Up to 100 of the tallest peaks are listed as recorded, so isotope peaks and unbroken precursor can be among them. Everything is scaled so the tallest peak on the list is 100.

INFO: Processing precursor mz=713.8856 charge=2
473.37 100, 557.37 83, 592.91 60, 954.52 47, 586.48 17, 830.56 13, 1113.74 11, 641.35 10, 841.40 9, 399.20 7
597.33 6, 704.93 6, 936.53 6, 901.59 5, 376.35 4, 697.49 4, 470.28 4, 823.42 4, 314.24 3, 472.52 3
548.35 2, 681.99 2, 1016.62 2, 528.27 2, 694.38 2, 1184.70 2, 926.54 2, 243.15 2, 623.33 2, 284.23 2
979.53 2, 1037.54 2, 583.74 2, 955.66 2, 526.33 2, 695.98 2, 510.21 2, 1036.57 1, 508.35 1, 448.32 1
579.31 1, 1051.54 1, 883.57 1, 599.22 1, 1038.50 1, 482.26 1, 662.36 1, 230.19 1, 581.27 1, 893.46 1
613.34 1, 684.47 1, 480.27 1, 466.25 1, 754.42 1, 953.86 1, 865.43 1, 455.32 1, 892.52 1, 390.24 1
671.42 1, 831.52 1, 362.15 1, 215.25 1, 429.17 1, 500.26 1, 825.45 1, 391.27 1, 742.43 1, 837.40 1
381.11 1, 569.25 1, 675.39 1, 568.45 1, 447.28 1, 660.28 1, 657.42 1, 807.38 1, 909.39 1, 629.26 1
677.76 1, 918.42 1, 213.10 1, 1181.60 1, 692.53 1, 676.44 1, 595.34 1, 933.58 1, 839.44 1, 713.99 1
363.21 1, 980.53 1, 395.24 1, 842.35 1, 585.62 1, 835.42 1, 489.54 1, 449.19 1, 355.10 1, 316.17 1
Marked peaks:
376.35: y1
473.37: y2
586.48: y3
830.56: y5
901.59: y6
1016.62: y7
1113.74: y8
557.37: y8++
1184.70: y9
592.91: y9++
314.24: b3
597.33: b6
841.40: b8
954.52: b9
697.49: y4-H2O
548.35: y8-H2O++
694.38: b7-H2O
823.42: b8-H2O
936.53: b9-H2O
704.93: prec-H2O++
831.52: y5 M+1
842.35: b8 M+1
955.66: b9 M+1
Candidates, best first:
1) LEAPDADELPK(tmt) [99%]
Mods: a TMT 6/10/11-plex tag on K11 | Calculated monoisotopic mass: 1425.7554 Da | Cleavages seen: 8 of 10 | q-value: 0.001 | Protein's organism: Homo sapiens | Measured neutral mass: 1425.757 Da | Residues whose order the peaks leave open: L1-E2, D7-E8

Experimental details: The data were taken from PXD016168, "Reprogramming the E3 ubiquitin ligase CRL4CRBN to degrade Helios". The sample analysed here came from Homo sapiens. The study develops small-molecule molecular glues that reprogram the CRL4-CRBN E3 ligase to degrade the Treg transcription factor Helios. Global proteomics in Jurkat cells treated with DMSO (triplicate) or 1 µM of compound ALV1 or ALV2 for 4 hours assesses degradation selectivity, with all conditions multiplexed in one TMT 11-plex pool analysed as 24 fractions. The sample: run type: fraction series; strain: Jurkat; material: cells; health: T-cell acute lymphoblastic leukemia cell line; time: 4 hours; tmt channels: vehicle (DMSO) x3, ALV1 1 µM, ALV2 1 µM; fraction: 11. Digestion: trypsin. Data were collected with CID fragmentation on Orbitrap Fusion Lumos. MS2 resolution: low (0.5 m/z tolerance).